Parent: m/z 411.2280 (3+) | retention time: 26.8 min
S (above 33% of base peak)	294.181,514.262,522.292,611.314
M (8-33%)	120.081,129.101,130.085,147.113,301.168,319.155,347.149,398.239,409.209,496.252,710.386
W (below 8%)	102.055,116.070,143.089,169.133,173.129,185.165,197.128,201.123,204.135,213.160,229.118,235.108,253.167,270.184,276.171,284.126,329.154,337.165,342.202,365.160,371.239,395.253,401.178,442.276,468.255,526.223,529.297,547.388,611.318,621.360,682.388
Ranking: {"IREDPVLDFK": "near certain, 99%"}
Elemental formula: C56H90N14O17; Precursor mass error: +1.1 ppm; Cleavages seen: 6 of 9; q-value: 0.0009; Neutral mass: 1230.662 Da
Identified fragments:
imm E: 102.055
imm F: 120.081
y1-H2O: 129.101
y1-NH3: 130.085
y1: 147.113
internal-PV-CO: 169.133
internal-VL-CO: 185.165
internal-PV: 197.128
internal-LD-CO: 201.123
internal-VL: 213.160
internal-LD: 229.118
b2-NH3: 253.167
y2-H2O: 276.171
y2: 294.181
a3: 371.239
internal-RED: 401.178
y3: 409.209
b4-H2O: 496.252
b4: 514.262
y4: 522.292
b5: 611.314
y5: 621.360
a6: 682.388
b6: 710.386

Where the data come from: Digest: trypsin.